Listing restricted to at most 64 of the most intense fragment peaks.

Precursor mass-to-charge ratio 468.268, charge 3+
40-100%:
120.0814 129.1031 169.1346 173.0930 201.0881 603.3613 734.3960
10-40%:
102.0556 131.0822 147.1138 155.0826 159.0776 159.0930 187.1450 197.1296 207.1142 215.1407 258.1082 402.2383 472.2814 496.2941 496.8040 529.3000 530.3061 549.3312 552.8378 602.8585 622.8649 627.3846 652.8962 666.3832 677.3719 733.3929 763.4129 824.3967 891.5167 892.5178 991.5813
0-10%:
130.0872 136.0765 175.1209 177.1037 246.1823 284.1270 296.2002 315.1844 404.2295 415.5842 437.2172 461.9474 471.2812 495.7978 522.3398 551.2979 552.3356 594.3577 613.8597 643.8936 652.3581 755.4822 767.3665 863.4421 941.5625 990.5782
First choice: ASFGVWKPKPAKS (prob. 0.99)
Modifications: none; Chemical formula: C67H103N17O16; Cleavages seen: 7 of 12; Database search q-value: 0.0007; Source protein: Negative regulator of genetic competence (DEACI_0239, A0A8S0Y094); Species: Acididesulfobacillus acetoxydans
Fragment ions:
F immonium	120.0814
a(2)	131.0822
b(2)	159.0776
W immonium	159.0930
y(4)	402.2383
y(8)^2	471.2812
int. PKPAK	522.3398
y(10)^2	549.3312
y(11)-18^2	613.8597
y(11)^2	622.8649
y(6)	627.3846
y(12)^2	666.3832
y(7)	755.4822
y(8)	941.5625
Another precursor seems to contribute: AEGFGPEVK/2 at m/z 467.24, with y(1) 147.1138, b(2) 201.0881, y(2) 246.1823, b(3) 258.1082, y(4) 472.2814, y(5) 529.3000, y(7) 733.3929

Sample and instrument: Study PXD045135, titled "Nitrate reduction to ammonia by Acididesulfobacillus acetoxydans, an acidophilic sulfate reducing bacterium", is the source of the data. The specimen is from Acididesulfobacillus acetoxydans. Sample conditions: strain: DSM 29876; material: cells; medium: anoxic basal medium with glycerol and yeast extract; time: mid-exponential phase; treatment: nitrate as electron acceptor (20 mM nitrate). Digestion enzyme: trypsin. The instrument in this experiment was Orbitrap Exploris 480; ions were fragmented by HCD.